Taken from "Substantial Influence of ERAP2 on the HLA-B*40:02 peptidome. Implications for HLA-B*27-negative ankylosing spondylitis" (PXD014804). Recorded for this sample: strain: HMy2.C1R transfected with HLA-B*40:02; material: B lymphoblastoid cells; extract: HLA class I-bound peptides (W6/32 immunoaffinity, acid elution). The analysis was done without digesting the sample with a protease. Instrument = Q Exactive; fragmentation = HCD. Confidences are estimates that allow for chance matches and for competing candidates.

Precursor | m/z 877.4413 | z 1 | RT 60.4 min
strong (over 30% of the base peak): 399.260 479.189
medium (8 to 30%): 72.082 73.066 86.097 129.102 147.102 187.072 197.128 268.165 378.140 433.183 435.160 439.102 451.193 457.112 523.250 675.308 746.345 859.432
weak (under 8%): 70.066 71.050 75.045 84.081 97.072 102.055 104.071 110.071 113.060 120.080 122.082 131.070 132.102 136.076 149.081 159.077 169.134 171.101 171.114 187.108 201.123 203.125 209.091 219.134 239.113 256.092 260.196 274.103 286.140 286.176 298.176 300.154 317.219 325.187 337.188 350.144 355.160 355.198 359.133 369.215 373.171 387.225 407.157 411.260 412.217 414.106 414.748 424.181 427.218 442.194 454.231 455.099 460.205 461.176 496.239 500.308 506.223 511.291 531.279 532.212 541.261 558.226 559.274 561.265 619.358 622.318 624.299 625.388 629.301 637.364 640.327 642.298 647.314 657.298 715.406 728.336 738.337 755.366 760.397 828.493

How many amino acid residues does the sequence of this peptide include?
8 amino acid residues.

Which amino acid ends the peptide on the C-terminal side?
L/I, that is, leucine or isoleucine.

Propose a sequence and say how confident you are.
[-17.0265]-QEHTPVAL, 99%

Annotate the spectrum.
70.066	immonium P
72.082	immonium V
86.097	immonium L/I
102.055	immonium E
110.071	immonium H
132.102	y1
169.134	internal PV-CO
171.114	internal VA
197.128	internal PV
239.113	internal HT
268.165	internal PVA
298.176	internal TPV
350.144	a3
369.215	internal TPVA
378.140	b3
399.260	y4
451.193	a4
461.176	b4-H2O
479.189	b4
500.308	y5
558.226	b5-H2O
619.358	y6-H2O
637.364	y6
647.314	a6
657.298	b6-H2O
675.308	b6
728.336	b7-H2O
746.345	b7
859.432	precursor-H2O